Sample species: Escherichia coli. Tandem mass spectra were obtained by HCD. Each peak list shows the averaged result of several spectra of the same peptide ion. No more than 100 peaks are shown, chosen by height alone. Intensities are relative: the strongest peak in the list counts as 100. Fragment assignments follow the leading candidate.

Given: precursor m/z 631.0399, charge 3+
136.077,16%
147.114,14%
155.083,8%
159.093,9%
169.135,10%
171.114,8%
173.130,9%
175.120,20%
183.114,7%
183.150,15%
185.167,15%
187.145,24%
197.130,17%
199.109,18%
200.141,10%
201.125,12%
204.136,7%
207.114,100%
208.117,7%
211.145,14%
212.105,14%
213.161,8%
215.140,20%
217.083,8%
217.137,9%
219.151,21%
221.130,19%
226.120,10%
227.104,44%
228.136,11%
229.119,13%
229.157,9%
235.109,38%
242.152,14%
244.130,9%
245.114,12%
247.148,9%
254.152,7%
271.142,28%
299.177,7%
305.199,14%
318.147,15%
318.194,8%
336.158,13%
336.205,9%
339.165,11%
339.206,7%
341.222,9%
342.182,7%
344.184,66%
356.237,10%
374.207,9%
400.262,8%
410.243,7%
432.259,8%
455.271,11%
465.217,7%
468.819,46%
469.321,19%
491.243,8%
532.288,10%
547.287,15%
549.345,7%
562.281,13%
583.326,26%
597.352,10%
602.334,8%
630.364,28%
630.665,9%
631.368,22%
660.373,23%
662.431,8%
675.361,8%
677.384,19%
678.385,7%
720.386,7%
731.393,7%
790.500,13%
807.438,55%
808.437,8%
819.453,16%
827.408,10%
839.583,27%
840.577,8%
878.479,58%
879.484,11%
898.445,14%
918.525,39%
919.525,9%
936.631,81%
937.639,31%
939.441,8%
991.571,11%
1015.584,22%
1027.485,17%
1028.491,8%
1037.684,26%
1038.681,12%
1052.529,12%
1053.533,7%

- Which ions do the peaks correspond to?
  147.114 y1 +K, 839.583 y8, 936.631 y9 +P, 468.819 y9 2+, 1037.684 y10 +T, 235.109 b2 +SF, 336.158 b3 +T, 318.147 b3-H2O, 465.217 b4-H2O, 207.114 a2, 242.152 internal AAV, 339.206 internal PAAV, 374.207 internal TK(carb)T, 549.345 internal PPAAVL, 208.117 a2 M+1, 469.321 y9 2+ M+1, 840.577 y8 M+1, 937.639 y9 M+1, 1038.681 y10 M+1

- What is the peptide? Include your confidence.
  SFTFVTK(carb)TPPAAVLLKK
Probability correct: 99%

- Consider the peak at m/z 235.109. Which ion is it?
  Identity of m/z 235.109: b2 - the first 2 residues (SF), charge 1+.